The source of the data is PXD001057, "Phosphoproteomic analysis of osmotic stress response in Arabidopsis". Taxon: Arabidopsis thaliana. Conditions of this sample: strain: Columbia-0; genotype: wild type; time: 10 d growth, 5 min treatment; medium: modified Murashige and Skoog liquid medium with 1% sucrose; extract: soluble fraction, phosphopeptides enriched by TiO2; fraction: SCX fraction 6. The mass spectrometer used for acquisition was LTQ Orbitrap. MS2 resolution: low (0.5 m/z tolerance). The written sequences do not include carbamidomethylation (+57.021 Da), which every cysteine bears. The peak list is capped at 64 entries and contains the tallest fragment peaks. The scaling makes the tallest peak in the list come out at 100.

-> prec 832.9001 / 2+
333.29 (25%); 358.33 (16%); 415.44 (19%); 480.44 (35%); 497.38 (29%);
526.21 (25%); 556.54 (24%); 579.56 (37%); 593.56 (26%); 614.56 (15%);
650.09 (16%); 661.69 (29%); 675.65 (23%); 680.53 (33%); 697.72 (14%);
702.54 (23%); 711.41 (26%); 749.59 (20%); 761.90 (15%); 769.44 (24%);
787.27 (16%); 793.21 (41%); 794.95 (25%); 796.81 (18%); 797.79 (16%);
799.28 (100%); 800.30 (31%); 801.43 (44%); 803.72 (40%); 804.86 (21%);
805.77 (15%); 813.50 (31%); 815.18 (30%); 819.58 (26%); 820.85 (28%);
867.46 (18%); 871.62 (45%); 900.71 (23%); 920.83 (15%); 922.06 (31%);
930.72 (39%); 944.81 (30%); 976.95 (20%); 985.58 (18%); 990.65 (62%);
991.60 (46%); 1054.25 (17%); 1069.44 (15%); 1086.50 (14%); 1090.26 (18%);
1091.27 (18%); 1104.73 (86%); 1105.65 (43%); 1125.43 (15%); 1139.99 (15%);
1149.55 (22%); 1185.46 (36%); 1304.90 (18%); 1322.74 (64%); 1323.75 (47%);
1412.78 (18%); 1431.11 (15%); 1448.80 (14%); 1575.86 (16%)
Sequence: N[+0.9840]QVAM[+15.9949]NPVNTVFDAK
ID confidence: favoured, 70%
Competing matches: NQ[+0.9840]VAM[+15.9949]NPVNTVFDAK, outside chance, 20%
These differ only in where the modification sits.
Observed mass: 1663.786 Da
Ion assignments, assuming the first: 333.29 y3+, 480.44 y4+, 579.56 y5+, 680.53 y6+, 702.54 y13-H2O++, 711.41 y13++, 871.62 b8+, 985.58 b9+, 990.65 y9+, 991.60 y9+ isotope, 1086.50 b10+, 1104.73 y10+, 1105.65 y10+ isotope, 1322.74 y12+, 1323.75 y12+ isotope